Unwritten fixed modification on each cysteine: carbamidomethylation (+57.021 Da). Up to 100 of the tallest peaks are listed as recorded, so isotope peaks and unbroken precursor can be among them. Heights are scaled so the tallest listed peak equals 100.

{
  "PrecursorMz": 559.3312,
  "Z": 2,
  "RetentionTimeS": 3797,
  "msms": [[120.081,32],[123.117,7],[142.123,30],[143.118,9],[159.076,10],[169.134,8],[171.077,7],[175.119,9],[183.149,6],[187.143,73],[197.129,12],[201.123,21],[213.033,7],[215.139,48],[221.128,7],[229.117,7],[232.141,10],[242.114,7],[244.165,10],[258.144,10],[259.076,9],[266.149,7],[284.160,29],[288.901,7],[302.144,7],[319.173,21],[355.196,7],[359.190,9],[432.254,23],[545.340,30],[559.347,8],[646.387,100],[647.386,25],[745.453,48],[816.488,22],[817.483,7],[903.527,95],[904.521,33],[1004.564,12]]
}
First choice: LTSAVTLLSGR
Chance of being right: 99%
Chemical formula: C48H88N14O16; Precursor mass error: -2.2 ppm; Matched intensity: 75%; Backbone bonds with an ion: 10 of 10; Residues whose order the peaks leave open: none
Peak labels: y6 at 646.387, y9 at 903.527, a2 at 187.143, y7 at 745.453, b2 at 215.139, y5 at 545.340, b3-H2O at 284.160, y6+i at 647.386, y4 at 432.254, y8 at 816.488, int(VT) at 201.123, y3 at 319.173, b2-H2O at 197.129, y10 at 1004.564, y2 at 232.141, int(SAV) at 258.144, int(SA) at 159.076, y1 at 175.119, int(TSAV) at 359.190, b4-H2O at 355.196, y3-NH3 at 302.144

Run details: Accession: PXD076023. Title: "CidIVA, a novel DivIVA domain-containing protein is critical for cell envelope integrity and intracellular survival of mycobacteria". Sample details: organism: Mycobacterium smegmatis; material: cell lysate immunoprecipitate; treatment: anti-FLAG pull-down; time: 12 h growth. Peptides were produced with trypsin as the protease. Instrument used: orbitrap. Fragmentation used: HCD.